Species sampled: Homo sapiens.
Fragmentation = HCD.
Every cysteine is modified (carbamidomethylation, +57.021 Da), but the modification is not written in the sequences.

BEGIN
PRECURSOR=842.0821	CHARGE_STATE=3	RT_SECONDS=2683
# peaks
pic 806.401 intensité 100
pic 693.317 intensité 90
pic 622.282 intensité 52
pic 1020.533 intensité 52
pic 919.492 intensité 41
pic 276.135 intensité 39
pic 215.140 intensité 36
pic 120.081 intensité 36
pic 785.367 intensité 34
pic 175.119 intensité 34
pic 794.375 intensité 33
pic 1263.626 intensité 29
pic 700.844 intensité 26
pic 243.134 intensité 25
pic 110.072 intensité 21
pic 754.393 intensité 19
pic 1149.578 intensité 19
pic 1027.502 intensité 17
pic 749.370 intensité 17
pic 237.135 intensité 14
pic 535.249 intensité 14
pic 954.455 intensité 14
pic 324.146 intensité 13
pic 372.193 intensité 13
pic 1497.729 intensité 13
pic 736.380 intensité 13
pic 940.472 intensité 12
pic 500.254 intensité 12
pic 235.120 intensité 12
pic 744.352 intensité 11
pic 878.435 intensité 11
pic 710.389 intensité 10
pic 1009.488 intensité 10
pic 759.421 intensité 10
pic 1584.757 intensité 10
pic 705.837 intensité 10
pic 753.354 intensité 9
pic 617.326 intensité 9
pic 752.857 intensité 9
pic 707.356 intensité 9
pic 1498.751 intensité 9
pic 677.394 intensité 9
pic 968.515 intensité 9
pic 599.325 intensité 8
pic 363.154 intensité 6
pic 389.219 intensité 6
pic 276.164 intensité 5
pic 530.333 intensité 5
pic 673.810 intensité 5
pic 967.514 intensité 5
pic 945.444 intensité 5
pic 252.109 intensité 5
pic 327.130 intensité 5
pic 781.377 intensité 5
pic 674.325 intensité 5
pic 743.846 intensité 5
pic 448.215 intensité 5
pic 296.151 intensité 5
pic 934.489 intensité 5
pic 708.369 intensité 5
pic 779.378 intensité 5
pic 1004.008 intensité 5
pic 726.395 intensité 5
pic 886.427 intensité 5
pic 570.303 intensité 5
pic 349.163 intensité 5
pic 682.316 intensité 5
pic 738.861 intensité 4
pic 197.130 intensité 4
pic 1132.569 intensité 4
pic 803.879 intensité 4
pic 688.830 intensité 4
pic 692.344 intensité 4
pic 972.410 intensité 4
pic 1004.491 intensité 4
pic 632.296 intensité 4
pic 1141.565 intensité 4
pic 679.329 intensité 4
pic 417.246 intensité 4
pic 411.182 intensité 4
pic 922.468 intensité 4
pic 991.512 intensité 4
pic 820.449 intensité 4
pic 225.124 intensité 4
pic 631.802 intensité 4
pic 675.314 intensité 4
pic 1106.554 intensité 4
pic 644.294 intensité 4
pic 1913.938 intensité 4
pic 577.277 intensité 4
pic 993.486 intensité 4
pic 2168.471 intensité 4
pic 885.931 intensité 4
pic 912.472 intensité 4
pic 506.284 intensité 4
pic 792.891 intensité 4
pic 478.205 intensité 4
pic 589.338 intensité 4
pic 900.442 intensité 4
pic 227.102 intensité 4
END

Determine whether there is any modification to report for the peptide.
The answer is no.

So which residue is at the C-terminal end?
R (arginine).

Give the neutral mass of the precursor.
2523.224 Da = 3 × (m/z − 1.00728).

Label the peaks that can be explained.
immonium H at 110.072; immonium F at 120.081; y1 at 175.119; a2 at 215.140; b2-H2O at 225.124; int. PH at 235.120; int. VH at 237.135; b2 at 243.134; int. HN at 252.109; int. FQ at 276.135; int. HW-CO at 296.151; int. HW at 324.146; int. PHN at 349.163; b3-H2O at 372.193; int. IFQ at 389.219; y4 at 448.215; int. PHNE at 478.205; b4-H2O at 500.254; y5 at 535.249; a5 at 589.338; b5-H2O at 599.325; b5 at 617.326; y6 at 622.282; y7-H2O at 675.314; b11-H2O 2+ at 679.329; y7 at 693.317; y13 2+ at 700.844; a6 at 726.395; b6-H2O at 736.380; b12-H2O 2+ at 743.846; y14 2+ at 749.370; b12 2+ at 752.857; b12 2+ isotope at 753.354; b6 at 754.393; y15 2+ at 792.891; b13-H2O 2+ at 794.375; y8 at 806.401; y16 2+ at 885.931; y16 2+ isotope at 886.427; a7 at 912.472; y9 at 919.492; b7-H2O at 922.468; b7 at 940.472; y17-H2O 2+ at 945.444; y17 2+ at 954.455; b8-H2O at 1009.488; y10 at 1020.533; b8 at 1027.502; b9-H2O at 1106.554; y20 2+ at 1141.565; y11 at 1149.578; y12 at 1263.626; y14 at 1497.729; y15 at 1584.757

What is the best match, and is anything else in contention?
EIFQVHWSPHNETILASSGTDR [0.99]

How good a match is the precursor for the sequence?
Since the calculated m/z is 842.0787, the error works out to +4.0 ppm.

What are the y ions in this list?
y1, y4, y5, y6, y7, y8, y9, y10, y11, y12, y13, y14, y15, y16, y17 and y20.

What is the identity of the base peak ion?
For m/z 806.401, the assignment is y8: the last 8 residues (LASSGTDR), charge 1+.